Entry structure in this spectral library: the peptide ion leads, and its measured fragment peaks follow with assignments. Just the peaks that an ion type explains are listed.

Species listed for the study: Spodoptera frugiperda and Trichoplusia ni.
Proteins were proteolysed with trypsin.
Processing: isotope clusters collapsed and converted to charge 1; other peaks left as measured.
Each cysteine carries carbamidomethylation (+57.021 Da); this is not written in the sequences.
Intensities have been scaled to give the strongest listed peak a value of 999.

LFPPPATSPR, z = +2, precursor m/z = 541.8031
120.081	299	imm(F)
141.102	28	internal PA-CO
158.092	14	y1-NH3
167.081	12	internal SP-H2O
167.118	44	internal PP-CO
169.097	42	internal PA
175.119	81	y1
185.092	12	internal SP
195.113	69	internal PP
233.165	131	a2
255.146	14	y2-NH3
261.159	48	b2
272.171	16	y2
460.252	43	y4
531.289	57	y5
610.330	27	y6-H2O
628.341	615	y6
708.370	12	y7-NH3
725.393	999	y7
822.447	504	y8
ID confidence: 99%